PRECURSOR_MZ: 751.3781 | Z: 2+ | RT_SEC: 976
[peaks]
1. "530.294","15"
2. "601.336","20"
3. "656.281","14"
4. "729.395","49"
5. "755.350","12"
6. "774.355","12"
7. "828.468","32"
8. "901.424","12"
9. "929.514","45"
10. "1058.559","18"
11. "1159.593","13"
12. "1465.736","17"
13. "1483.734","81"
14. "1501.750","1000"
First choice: PGSTTETVQAAVNAR
Match probability: 99%
Competing matches: none close
Bonds covered: 7 of 14
Source protein: Cytochrome c oxidase assembly factor 3 (PDIGIT_LOCUS5515, A0A9W4UAS9)
Residues: 76-90
Species: Periconia digitata
Precursor neutral mass: 1500.742 Da
Annotation:
- prec, 1501.750
- y7, 729.395
- y9, 929.514
- y8, 828.468
- y6, 601.336
- y10, 1058.559
- y5, 530.294
- b7-H2O, 656.281
- y11, 1159.593
- b8-H2O, 755.350
- b9, 901.424

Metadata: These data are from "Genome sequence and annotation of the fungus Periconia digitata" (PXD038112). The sample derives from Periconia digitata. The sample: strain: Y3 (CNCM I-4278); material: mycelium. The digest was prepared with trypsin. For these measurements the instrument was timsTOF Pro.